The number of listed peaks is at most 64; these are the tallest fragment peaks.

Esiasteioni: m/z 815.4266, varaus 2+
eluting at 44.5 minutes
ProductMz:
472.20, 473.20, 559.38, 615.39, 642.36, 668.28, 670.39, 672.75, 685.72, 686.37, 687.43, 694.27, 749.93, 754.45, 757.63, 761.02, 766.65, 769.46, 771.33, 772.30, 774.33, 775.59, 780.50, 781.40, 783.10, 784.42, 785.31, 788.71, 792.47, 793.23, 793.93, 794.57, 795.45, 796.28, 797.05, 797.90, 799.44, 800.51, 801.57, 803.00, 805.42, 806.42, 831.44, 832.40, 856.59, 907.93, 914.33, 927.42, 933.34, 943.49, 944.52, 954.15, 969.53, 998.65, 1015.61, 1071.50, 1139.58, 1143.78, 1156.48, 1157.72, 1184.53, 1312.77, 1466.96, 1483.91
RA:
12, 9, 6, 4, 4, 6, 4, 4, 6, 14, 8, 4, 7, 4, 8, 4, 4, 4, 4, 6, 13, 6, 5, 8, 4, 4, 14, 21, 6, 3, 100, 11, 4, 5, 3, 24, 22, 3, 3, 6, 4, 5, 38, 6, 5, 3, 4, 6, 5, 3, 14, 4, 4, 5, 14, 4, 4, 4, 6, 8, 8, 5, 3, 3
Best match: IEDEQALGSQLQK[Carbamyl]K (fairly high, 90%)
Modified residues: carbamylation on K13; Formula: C68H116N20O26; Calculated mass: 1628.8370 Da; Precursor error: +1.0 ppm; Bond coverage: 9 of 13; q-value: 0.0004; Source protein: Myosin-7 (Myh7, Q91Z83); Measured neutral mass: 1628.839 Da
Assigned peaks:
559.38	y4
615.39	b5
668.28	b6-H2O
670.39	y5-NH3
686.37	b6
687.43	y5
774.33	y6
781.40	b7-H2O
799.44	b7
800.51	b7+i
806.42	p-H2O^2
831.44	y7
832.40	y7+i
943.49	b9
944.52	y8
998.65	y9-NH3
1015.61	y9
1071.50	b10
1143.78	y10
1184.53	b11
1312.77	b12

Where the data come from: The sample material stems from Mus musculus. Digestion of the proteins employed trypsin. Recorded with CID fragmentation (instrument: LTQ Orbitrap Elite). Fragments were measured at unit resolution, so match them within 0.5 m/z.